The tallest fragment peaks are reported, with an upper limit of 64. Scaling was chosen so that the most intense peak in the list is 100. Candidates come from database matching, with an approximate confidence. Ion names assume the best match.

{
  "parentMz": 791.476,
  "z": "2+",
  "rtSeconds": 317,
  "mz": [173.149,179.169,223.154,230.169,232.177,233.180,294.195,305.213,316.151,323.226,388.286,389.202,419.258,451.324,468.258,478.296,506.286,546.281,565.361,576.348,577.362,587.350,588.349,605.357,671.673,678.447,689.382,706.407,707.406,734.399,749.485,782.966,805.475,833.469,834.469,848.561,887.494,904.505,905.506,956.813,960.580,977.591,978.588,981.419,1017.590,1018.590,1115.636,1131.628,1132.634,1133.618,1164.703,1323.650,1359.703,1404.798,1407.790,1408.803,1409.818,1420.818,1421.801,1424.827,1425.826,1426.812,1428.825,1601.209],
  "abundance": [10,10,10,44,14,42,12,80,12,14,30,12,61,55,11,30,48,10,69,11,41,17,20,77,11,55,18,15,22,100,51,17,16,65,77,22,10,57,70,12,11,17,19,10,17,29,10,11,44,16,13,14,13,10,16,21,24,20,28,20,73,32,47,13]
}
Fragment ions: 305.21 = tag ion; 316.15 = int(SVE); 419.26 = b1; 451.32 = y1; 478.30 = a2; 506.29 = b2; 565.36 = y2; 577.36 = a3; 587.35 = b3-H2O; 605.36 = b3; 678.45 = y3; 706.41 = a4; 734.40 = b4; 749.49 = y4; 782.97 = prec-NH3++; 805.48 = a5; 833.47 = b5; 848.56 = y5; 904.51 = b6; 960.58 = y6-NH3; 977.59 = y6; 978.59 = y6 iso1; 1017.59 = b7; 1131.63 = b8
Peptide call: [+304.2071]-NSVEVALNK[+304.2071] (high)
Mods: a TMTpro tag on the N-terminus and a TMTpro tag on K9; Bonds covered: 8 of 8; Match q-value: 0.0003; Species: Homo sapiens; Observed mass: 1580.937 Da; Order not shown by the fragments: none

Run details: Material from Homo sapiens was analysed. Protein cleavage by trypsin. Fragment spectra were generated by HCD and measured on Orbitrap Astral.